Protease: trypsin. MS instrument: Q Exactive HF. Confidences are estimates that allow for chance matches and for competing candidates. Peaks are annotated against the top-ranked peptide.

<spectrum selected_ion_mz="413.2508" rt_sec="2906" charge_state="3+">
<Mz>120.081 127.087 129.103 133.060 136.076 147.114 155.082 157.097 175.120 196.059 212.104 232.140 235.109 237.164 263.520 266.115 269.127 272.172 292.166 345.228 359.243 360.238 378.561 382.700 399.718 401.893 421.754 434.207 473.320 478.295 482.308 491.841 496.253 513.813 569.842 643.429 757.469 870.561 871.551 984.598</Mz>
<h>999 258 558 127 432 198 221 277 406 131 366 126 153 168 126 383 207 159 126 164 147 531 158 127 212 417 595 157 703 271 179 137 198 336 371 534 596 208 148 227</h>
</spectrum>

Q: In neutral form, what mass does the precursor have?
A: Neutral mass: 1236.731 Da; formula: (m/z − 1.00728) × 3.

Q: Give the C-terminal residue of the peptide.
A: Lysine, symbol K.

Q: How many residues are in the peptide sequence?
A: It contains 12 residues.

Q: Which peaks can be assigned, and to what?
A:
147.114 y1
360.238 y3
473.320 y4
237.164 y4^2
643.429 y6
757.469 y7
870.561 y8
984.598 y9
569.842 y11^2
157.097 b2
129.103 a2
269.127 internal GPN
496.253 internal PNLNG

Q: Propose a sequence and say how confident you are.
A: VGPNLNGLIGRK (prob. 0.99)

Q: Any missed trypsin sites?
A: Missed cleavages: 1; C-terminal to R11.

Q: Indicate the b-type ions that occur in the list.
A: b2.

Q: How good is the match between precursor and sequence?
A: The m/z should be 413.2507 in theory, so the error is +0.3 ppm.

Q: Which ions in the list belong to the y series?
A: y1, y3, y4, y6, y7, y8, y9 and y11.